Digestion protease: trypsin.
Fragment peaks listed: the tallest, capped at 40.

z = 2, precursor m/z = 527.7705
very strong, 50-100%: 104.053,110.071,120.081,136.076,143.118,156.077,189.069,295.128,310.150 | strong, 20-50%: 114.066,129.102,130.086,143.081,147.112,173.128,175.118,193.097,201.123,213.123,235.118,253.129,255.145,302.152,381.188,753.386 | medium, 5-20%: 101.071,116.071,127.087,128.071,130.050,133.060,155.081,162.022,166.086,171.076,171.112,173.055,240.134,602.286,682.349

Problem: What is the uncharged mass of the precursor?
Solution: That works out to 1053.526 Da: (m/z − 1.00728) × 2.

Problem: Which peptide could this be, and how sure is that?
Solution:
  MGLATSLAGPH, very strong, 99%

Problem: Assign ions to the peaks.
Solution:
- imm H, 110.071
- y1+, 156.077
- imm M, 104.053
- b2+, 189.069
- y3+, 310.150
- y2+, 253.129
- y2-H2O+, 235.118
- y4+, 381.188
- b3+, 302.152
- y8+, 753.386
- y7+, 682.349

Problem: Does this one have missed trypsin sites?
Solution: The peptide contains none.

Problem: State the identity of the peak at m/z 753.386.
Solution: It is y8+ at m/z 753.386: the last 8 residues (ATSLAGPH), charge 1+.

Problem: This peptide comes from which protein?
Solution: Extracellular superoxide dismutase [Cu-Zn] (Sod3, Q08420), residues 168 to 178.

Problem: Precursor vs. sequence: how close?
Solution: The calculated m/z comes out at 527.7711, for an error of -1.2 ppm.